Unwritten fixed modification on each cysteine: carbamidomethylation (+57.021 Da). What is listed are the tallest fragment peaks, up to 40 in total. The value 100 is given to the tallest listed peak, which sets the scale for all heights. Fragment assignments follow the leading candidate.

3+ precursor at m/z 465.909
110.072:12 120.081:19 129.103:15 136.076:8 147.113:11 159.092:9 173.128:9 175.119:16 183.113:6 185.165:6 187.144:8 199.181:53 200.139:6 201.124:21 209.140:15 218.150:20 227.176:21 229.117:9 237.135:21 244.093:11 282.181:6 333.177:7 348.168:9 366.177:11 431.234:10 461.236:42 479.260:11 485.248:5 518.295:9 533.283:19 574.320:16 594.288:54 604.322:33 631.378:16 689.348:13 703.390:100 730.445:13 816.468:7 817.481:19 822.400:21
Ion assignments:
147.11 y1 +K
218.15 y2 +A
333.18 y3 +D
461.24 y5 +GA
574.32 y6 +I
689.35 y7 +D
237.14 b2 +HV
366.18 b3 +E
479.26 b4 +L
594.29 b5 +D
822.40 b7 +ID
129.10 y1-18
200.14 y2-18
201.12 y2-17
348.17 b3-18
209.14 a2
244.09 int GAD
110.07 imm. H
Sequences that fit: {"HVELDIDIGADAK": "99%"}
Mods: none | Matched intensity: 44% | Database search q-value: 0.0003 | From protein: GOLD domain-containing protein (SMACR_04031, A0A8S8ZSP5) | Protein's organism: Sordaria macrospora | Observed mass: 1394.705 Da | Residues the ladder does not order: H1-V2, G9-A10

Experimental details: The biological material was derived from Sordaria macrospora. Digestion enzyme: trypsin. MS/MS acquired on Q Exactive HF. Fragment peaks have been charge-reduced to 1+ wherever their charge could be determined.